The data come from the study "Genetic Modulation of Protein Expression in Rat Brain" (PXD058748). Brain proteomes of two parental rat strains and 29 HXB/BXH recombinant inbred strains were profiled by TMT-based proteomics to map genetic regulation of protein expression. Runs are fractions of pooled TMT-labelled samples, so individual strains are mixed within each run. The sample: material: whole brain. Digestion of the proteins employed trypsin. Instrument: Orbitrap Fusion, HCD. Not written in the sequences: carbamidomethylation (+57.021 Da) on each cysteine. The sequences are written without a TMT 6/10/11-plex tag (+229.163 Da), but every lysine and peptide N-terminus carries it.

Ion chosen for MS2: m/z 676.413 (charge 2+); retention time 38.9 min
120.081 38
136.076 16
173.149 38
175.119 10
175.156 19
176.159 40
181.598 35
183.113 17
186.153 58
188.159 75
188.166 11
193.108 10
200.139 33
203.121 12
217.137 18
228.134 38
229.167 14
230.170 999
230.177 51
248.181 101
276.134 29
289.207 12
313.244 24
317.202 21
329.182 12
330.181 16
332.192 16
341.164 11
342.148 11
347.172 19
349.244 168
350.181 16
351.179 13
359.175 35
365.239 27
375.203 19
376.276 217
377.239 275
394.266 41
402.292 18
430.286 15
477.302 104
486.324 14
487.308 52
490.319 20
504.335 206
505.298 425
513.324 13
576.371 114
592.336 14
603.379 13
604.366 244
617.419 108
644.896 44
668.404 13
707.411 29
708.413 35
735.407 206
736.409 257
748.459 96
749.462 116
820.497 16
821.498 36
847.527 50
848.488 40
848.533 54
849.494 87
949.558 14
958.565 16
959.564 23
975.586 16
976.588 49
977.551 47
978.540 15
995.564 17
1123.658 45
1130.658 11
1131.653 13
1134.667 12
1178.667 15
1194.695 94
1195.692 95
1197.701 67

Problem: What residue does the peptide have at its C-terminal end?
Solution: K, that is, lysine.

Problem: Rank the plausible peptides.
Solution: FQVMIQK - almost certain, 99%

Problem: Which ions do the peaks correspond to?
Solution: {"immonium F": 120.081, "int QV-CO": 200.139, "int QV": 228.134, "whole tag": 230.170, "a1": 349.244, "int QVM": 359.175, "y1": 376.276, "b1": 377.239, "a2": 477.302, "y2-H2O": 486.324, "y2-NH3": 487.308, "y2": 504.335, "b2": 505.298, "a3": 576.371, "b3": 604.366, "y3": 617.419, "a4": 707.411, "b4": 735.407, "y4": 748.459, "a5": 820.497, "y5": 847.527, "b5": 848.488, "y6-NH3": 958.565, "y6": 975.586}

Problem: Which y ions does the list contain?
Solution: y1, y2, y3, y4, y5 and y6.

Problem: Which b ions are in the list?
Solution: b1, b2, b3, b4 and b5.

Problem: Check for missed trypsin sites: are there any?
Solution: The peptide contains none.